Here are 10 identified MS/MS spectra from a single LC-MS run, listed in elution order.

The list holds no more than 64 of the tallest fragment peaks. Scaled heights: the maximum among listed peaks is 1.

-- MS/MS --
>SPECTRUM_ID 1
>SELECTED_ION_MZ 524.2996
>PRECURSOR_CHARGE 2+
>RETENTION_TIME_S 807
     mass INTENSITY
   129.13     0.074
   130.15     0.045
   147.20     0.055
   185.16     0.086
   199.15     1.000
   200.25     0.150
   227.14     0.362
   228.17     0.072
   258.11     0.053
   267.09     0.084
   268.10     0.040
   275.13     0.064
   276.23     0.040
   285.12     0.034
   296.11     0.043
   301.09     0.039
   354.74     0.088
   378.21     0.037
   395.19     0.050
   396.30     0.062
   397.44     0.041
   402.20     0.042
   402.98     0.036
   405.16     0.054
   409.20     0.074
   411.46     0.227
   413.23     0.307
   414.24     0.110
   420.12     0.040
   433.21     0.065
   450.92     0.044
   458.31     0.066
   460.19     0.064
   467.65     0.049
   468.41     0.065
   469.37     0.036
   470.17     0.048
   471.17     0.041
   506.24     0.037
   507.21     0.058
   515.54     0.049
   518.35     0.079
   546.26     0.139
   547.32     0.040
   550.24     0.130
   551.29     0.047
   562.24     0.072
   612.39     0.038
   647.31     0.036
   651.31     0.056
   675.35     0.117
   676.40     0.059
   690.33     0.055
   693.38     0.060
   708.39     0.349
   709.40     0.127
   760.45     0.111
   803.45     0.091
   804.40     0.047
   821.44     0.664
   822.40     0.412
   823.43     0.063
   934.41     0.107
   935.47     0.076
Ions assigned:
mz,ion
199.15,a2
821.44,y7
822.40,y7+i
227.14,b2
708.39,y6
413.23,y3
411.46,y7^2
550.24,y4
709.40,y6+i
414.24,y3+i
934.41,y8
803.45,y7-18
354.74,y6^2
935.47,y8+i
129.13,y1-18
651.31,y5
147.20,y1
690.33,y6-18
258.11,y2-18
395.19,y3-18
551.29,y4+i
Peptide matches:
1. IILGTHHEK	0.99
Chemical formula: C47H78N14O13; Calculated mass: 1046.5873 Da; Protein match: Huntingtin-interacting protein 1-related protein (HIP1R, O75146); Position in protein: 54-62; Order not shown by the fragments: H7-E8

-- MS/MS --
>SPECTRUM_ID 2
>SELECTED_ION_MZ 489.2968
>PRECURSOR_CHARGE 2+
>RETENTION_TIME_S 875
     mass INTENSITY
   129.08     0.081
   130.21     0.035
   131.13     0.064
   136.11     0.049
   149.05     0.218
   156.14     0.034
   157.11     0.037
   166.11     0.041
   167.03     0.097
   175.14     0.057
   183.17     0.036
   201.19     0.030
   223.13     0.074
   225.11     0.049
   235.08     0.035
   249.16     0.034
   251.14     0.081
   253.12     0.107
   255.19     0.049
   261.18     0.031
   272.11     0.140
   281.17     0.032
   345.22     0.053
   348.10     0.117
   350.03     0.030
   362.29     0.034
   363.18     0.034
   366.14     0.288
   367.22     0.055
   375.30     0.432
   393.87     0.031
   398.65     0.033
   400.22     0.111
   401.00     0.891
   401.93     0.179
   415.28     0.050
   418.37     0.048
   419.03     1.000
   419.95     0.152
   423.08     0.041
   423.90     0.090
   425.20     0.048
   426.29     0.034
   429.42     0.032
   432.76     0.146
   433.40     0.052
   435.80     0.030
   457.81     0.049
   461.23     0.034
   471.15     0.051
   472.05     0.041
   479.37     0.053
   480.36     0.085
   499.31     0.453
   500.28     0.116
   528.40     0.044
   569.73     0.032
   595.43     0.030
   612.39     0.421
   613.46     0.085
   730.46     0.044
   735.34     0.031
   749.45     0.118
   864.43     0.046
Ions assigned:
mz,ion
499.31,y4
375.30,y6^2
612.39,y5
366.14,b3
432.76,y7^2
272.11,y2
749.45,y6
348.10,b3-18
500.28,y4+i
400.22,y3
423.90,y7-18^2
613.46,y5+i
480.36,prec-18^2
175.14,y1
367.22,b3+i
479.37,b4
255.19,y2-17
864.43,y7
157.11,y1-18
461.23,b4-18
201.19,a2
595.43,y5-17
Peptide matches:
1. IDHLVKPR	0.99
Chemical formula: C44H76N14O11; Calculated mass: 976.5818 Da; Protein match: Centrosomal protein of 192 kDa (CEP192, Q8TEP8); Position in protein: 2410-2417; Order not shown by the fragments: none

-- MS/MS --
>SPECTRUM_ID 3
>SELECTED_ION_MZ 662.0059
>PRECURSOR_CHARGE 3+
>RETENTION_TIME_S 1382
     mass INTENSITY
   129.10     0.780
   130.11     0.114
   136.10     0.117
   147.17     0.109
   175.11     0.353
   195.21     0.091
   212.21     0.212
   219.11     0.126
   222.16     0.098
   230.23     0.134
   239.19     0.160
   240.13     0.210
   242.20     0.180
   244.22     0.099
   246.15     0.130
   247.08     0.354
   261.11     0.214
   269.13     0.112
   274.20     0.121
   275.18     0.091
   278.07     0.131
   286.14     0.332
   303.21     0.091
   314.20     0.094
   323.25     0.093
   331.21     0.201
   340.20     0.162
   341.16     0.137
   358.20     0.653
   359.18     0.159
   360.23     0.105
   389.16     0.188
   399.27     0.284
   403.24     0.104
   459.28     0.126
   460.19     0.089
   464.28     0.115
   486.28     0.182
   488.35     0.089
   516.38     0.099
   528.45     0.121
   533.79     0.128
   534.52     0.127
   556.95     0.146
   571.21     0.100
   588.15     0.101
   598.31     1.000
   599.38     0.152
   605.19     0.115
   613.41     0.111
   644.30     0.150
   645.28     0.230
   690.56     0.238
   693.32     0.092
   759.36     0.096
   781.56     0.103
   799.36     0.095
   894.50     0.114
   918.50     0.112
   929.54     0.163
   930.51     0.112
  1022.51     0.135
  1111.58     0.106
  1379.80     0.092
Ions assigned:
mz,ion
129.10,y1-18 or b2^2
358.20,y3
690.56,y12^2
261.11,y2
240.13,b2-17
486.28,y4
929.54,y8
340.20,y3-18
239.19,b2-18
359.18,y3+i
599.38,y5
556.95,b10^2
533.79,y9^2
528.45,b9^2
136.10,immonium Y
918.50,b8
930.51,y8+i
147.17,y1
403.24,b3-17
759.36,y6
1379.80,y12
693.32,b12^2
303.21,b5^2
Peptide matches:
1. KQYNAPTDHGLC(cam)IKPNK	0.99
Chemical formula: C86H138N26O26S; Calculated mass: 1982.9996 Da; Protein match: Growth factor receptor-bound protein 10 (GRB10, Q13322); Position in protein: 352-368; Order not shown by the fragments: K1-A5, P6-D8

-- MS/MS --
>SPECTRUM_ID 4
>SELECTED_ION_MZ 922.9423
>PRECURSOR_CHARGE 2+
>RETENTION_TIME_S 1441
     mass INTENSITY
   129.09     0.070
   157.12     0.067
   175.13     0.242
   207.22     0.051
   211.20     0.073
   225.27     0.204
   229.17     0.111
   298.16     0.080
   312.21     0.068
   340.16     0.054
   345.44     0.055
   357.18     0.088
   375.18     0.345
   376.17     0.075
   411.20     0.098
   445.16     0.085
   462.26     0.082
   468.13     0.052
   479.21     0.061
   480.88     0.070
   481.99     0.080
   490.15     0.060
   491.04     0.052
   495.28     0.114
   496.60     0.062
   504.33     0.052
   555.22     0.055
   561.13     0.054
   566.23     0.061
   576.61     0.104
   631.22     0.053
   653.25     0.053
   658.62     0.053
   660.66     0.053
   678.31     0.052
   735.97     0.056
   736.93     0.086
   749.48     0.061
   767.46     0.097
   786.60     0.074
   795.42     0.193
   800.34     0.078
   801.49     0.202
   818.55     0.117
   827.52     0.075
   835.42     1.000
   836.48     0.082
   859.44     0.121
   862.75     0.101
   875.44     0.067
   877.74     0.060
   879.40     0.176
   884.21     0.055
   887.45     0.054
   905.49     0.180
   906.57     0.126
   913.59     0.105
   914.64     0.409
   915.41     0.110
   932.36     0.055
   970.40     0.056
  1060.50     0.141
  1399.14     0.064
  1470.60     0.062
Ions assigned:
mz,ion
375.18,y3
175.13,y1
1060.50,b9
913.59,y8
767.46,y7-18
357.18,y3-18
376.17,y3+i
129.09,a1
157.12,y1-18
875.44,b7
1470.60,b13
490.15,y4
970.40,y9
932.36,b8
631.22,y6-17
Peptide matches:
1. RLVAC(cam)FQGQHGTDAER	0.90
Chemical formula: C76H121N27O25S; Calculated mass: 1843.8748 Da; Protein match: Rho GTPase-activating protein 17 (ARHGAP17, Q68EM7); Position in protein: 49-64; Order not shown by the fragments: R1-Q7, H10-T12, A14-E15

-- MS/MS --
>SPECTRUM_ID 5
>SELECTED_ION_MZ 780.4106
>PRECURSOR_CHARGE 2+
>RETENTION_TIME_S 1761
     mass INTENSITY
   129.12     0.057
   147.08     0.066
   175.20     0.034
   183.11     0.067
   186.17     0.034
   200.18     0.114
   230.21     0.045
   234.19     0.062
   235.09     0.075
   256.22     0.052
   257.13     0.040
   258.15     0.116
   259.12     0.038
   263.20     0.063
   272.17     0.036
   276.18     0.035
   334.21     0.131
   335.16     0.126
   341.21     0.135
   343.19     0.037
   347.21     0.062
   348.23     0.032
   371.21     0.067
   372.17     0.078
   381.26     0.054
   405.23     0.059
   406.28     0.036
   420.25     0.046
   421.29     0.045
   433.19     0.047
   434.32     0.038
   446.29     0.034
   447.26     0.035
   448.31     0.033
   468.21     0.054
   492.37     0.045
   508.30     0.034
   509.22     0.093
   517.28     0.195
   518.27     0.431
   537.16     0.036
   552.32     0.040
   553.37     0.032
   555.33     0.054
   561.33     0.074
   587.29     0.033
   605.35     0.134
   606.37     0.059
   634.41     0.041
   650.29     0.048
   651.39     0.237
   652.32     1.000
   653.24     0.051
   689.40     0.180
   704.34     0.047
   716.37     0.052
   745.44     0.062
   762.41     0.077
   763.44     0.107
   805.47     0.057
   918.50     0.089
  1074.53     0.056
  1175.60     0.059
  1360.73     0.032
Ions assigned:
mz,ion
652.32,y12^2
605.35,y5
200.18,b2
509.22,y9^2
918.50,y8
183.11,b2-17
147.08,y1
1175.60,y11
606.37,y5+i
805.47,y7
129.12,y1-18
381.26,y3
704.34,y6
587.29,y5-18
1360.73,y13
Peptide matches:
1. AQGQTGVLTVHSYAK	0.99
Chemical formula: C68H110N20O22; Calculated mass: 1558.8104 Da; Protein match: Lysine-specific demethylase 4A (KDM4A, O75164); Position in protein: 535-549; Order not shown by the fragments: A1-Q2, T5-G6, H11-S12, Y13-A14

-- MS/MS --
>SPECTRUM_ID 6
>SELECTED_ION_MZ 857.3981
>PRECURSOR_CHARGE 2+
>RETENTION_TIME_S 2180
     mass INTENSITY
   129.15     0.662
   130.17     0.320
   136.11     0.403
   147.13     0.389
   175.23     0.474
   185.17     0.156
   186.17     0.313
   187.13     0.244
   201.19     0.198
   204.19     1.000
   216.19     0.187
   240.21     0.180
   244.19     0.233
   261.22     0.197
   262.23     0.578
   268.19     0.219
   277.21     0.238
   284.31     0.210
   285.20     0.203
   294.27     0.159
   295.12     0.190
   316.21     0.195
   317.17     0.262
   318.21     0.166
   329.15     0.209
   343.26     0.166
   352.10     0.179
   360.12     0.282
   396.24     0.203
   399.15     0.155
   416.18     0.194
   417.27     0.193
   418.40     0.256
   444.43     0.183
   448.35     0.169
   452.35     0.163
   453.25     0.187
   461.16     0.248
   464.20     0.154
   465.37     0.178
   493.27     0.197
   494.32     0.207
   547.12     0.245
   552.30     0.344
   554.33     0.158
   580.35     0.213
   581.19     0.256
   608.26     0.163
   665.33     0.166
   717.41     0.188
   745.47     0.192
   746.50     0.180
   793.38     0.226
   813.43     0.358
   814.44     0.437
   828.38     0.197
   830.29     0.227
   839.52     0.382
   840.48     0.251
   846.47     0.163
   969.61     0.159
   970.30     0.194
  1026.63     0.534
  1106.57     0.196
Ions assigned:
mz,ion
204.19,y2
129.15,y1-18
136.11,immonium Y
147.13,y1
186.17,y2-18
317.17,y3
418.40,y4
461.16,b4
547.12,y5
580.35,a5
329.15,b3-18
201.19,b2-18
828.38,b7-18
1106.57,y10
745.47,b6
717.41,a6
608.26,b5
846.47,b7
969.61,y9
Peptide matches:
1. MSQNFHTSYAETLGK	0.99
Chemical formula: C74H112N20O25S; Calculated mass: 1712.7828 Da; Protein match: Microtubule-actin cross-linking factor 1, isoforms 1/2/3/4/5 (MACF1, Q9UPN3); Position in protein: 646-660; Order not shown by the fragments: M1-N4, S8-A10

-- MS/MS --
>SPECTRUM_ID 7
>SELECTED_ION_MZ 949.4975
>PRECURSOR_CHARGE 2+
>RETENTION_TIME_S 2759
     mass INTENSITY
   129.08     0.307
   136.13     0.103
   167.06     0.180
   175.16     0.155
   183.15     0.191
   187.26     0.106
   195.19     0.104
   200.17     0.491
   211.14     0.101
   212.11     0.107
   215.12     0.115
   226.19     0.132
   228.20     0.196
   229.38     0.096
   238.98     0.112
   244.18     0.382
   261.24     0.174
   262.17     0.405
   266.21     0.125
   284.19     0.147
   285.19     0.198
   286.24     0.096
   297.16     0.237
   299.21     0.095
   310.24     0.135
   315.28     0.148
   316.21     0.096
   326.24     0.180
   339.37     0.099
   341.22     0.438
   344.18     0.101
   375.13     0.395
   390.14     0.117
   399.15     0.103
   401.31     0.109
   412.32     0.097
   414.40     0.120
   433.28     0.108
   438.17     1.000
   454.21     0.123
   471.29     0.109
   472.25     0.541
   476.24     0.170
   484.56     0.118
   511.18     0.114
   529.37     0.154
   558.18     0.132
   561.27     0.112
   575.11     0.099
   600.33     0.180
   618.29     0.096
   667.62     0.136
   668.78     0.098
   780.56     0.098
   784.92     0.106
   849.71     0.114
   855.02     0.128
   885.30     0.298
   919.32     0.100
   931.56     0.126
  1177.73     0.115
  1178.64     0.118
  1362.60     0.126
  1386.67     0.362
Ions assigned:
mz,ion
472.25,y4
200.17,a2
262.17,y2
375.13,y3
244.18,y2-18
129.08,y1-18
297.16,b3-18
228.20,b2
600.33,y5
315.28,b3
667.62,y11^2
454.21,y4-18
136.13,immonium Y
211.14,b2-17
919.32,b8-18
Peptide matches:
1. NISYSDKEFTIKPLDK	0.90
Chemical formula: C86H136N20O28; Calculated mass: 1896.9833 Da; Protein match: Merlin (NF2, P35240); Position in protein: 263-278; Order not shown by the fragments: N1-I2, Y4-S5, D6-I11, D15-K16

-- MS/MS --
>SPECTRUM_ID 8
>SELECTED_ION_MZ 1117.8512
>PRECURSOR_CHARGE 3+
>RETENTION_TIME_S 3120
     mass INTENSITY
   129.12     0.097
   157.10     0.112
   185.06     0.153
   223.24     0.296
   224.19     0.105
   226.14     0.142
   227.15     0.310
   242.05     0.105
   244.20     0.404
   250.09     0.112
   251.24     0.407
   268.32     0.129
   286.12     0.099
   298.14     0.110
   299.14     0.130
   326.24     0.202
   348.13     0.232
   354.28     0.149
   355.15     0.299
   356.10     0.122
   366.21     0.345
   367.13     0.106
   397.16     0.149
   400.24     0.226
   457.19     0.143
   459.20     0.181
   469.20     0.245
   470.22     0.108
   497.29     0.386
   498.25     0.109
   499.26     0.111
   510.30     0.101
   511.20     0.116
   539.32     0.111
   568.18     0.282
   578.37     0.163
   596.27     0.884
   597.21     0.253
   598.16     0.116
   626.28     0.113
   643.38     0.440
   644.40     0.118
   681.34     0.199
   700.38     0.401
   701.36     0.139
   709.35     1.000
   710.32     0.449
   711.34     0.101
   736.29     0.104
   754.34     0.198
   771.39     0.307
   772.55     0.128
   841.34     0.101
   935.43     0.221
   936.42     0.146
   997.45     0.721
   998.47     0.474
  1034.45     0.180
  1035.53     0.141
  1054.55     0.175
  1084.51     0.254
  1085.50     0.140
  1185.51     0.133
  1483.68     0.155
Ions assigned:
mz,ion
709.35,b6
596.27,b5
997.45,y10
998.47,y10+i
710.32,b6+i
643.38,y6
251.24,b2
244.20,y2
700.38,y7
497.29,b4
366.21,b3
227.15,y2-17
771.39,y8
355.15,y3-17 or b6^2
223.24,a2
1084.51,y11
597.21,b5+i
469.20,a4
348.13,b3-18
935.43,b8
681.34,a6
754.34,y8-17
459.20,y4
1034.45,b9
578.37,b5-18
1483.68,y15
354.28,y3-18
936.42,b8+i
226.14,y2-18
1035.53,b9+i
1085.50,y11+i
701.36,y7+i
1185.51,y12
299.14,b5^2
772.55,y8+i
644.40,y6+i
626.28,y6-17
499.26,y10^2
498.25,b4+i
367.13,b3+i
841.34,b16^2
129.12,y1-18
Peptide matches:
1. HLDMVLPEVASSC(cam)GPSTSPSNTSPEAGPSSQPK	0.99
Chemical formula: C139H223N39O53S2; Calculated mass: 3350.5395 Da; Protein match: Inositol hexakisphosphate kinase 1 (IP6K1, Q92551); Position in protein: 360-392; Order not shown by the fragments: H1-L2, P7-E8, A10-S16, T17-S18, P19-N21, P24-E25, P28-S29, S30-Q31, P32-K33

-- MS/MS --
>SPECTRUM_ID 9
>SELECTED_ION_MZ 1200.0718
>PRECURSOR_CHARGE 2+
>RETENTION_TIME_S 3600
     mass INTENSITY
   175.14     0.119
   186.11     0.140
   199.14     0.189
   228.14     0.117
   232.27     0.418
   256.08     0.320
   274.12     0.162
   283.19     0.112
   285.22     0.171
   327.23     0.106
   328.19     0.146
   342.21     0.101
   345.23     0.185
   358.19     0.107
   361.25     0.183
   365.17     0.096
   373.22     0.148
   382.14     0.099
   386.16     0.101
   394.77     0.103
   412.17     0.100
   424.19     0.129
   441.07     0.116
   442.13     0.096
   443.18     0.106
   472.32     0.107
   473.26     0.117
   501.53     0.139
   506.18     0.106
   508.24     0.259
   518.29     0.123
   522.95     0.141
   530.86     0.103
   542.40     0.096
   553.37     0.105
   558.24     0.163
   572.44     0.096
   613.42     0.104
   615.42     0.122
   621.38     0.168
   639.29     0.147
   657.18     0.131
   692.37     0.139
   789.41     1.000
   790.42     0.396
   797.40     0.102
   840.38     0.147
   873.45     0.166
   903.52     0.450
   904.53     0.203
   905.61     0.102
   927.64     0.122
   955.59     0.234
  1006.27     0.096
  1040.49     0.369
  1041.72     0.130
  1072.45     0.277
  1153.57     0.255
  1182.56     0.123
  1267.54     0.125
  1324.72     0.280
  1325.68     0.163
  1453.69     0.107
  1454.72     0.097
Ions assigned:
mz,ion
789.41,y7
903.52,y8
232.27,y2
790.42,y7+i
1040.49,y9
256.08,b3-18
1324.72,y12
508.24,y4
1153.57,y10
904.53,y8+i
199.14,b2-18
345.23,a4
361.25,y3
621.38,y5
558.24,b6
1325.68,y12+i
274.12,b3
373.22,b4
639.29,b7-18
692.37,y6
1267.54,y11
175.14,y1
473.26,a5
1453.69,y13
1454.72,y13+i
Peptide matches:
1. DTGVQGVMSAEGNLHNPALFEGR	0.99
Chemical formula: C101H159N31O35S; Calculated mass: 2398.1336 Da; Protein match: tRNA-dihydrouridine(16/17) synthase [NAD(P)(+)]-like (DUS1L, Q6P1R4); Position in protein: 223-245; Order not shown by the fragments: D1-G3, Q5-G6, V7-A10

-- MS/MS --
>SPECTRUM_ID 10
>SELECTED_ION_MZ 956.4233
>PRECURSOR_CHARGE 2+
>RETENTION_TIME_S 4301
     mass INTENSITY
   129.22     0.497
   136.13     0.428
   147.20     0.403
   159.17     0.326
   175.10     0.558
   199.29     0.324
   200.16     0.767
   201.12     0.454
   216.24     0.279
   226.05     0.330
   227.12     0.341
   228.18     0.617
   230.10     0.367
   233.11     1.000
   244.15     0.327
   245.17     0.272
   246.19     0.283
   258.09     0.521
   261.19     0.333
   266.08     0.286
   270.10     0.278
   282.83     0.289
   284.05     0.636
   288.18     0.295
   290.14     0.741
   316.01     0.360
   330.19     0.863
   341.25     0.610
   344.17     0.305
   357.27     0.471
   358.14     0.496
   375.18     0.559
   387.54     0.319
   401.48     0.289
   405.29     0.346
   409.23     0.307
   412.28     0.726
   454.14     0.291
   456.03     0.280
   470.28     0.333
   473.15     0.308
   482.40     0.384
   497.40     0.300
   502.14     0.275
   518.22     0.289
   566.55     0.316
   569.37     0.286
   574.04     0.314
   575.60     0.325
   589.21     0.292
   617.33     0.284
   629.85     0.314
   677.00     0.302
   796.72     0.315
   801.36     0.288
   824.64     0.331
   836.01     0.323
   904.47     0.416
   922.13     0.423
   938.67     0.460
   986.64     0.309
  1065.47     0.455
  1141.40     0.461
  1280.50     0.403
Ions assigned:
mz,ion
200.16,a2
290.14,y2
228.18,b2
375.18,b3
175.10,y1
358.14,b3-17
1280.50,y11
405.29,y3
454.14,b4-18
518.22,y4
502.14,y8-18^2
Peptide matches:
1. NLFPC(cam)GDSMVC(cam)IIDDR	0.90
Chemical formula: C79H126N22O27S3; Calculated mass: 1910.8325 Da; Protein match: RNA polymerase II subunit A C-terminal domain phosphatase (CTDP1, Q9Y5B0); Position in protein: 289-304; Order not shown by the fragments: N1-L2, P4-C5, G6-I12

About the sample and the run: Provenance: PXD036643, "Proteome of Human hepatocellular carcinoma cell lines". Species of origin: Homo sapiens. Recorded for this sample: run type: fraction series; strain: HCCLM3; material: cultured cells; health: hepatocellular carcinoma; medium: DMEM with 10% fetal bovine serum; extract: whole-cell lysate tryptic peptides, high-pH reversed-phase fractionated; fraction: 4. The protease here was trypsin. The instrument was Q Exactive HF, and the fragmentation method was HCD. Fragment m/z values are accurate only to about 0.5.